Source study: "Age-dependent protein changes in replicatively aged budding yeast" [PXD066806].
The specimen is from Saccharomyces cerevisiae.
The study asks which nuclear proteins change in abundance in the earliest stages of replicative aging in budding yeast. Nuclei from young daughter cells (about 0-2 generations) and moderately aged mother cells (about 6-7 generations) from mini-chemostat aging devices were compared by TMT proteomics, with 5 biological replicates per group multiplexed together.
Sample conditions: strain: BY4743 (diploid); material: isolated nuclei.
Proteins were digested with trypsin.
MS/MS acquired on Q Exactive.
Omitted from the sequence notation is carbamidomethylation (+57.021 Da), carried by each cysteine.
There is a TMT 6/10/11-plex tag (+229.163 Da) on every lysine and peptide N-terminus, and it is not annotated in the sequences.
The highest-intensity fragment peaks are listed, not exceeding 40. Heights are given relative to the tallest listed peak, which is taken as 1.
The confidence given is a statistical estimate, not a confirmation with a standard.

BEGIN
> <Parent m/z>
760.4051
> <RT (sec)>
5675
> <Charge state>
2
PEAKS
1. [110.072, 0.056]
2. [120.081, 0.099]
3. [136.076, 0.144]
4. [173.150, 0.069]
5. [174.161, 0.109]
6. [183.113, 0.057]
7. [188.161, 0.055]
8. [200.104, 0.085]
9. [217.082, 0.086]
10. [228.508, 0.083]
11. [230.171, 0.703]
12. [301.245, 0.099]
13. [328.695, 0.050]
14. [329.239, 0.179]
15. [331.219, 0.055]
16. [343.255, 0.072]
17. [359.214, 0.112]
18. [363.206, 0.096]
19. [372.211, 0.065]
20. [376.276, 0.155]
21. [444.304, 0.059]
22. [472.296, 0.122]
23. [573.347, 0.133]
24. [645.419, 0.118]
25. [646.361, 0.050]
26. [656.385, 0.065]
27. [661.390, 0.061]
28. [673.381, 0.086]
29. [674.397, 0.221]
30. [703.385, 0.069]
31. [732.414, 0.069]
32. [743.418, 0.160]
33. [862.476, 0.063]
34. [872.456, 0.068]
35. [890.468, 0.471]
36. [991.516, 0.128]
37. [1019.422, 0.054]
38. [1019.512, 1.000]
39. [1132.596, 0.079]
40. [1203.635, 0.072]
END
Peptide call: EITTSEEIAQVA (prob. 0.99)
Elemental formula: C62[13C]4H111N14[15N]O25
Calculated mass: 1518.7980 Da
Precursor mass error: -1.6 ppm
Share of listed intensity explained: 66%
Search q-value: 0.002
Precursor neutral mass: 1518.796 Da
Residues the ladder does not order: S5-E6, Q10-A12
Peak identities:
- b7, 1019.512
- cleaved tag, 230.171
- b6, 890.468
- b4, 674.397
- b5-H2O, 743.418
- b3, 573.347
- a7, 991.516
- b2, 472.296
- b1, 359.214
- SE internal, 217.082
- AQ internal, 200.104
- b8, 1132.596
- b9, 1203.635
- b6-H2O, 872.456
- b4-H2O, 656.385
- a6, 862.476
- a2, 444.304
- a1, 331.219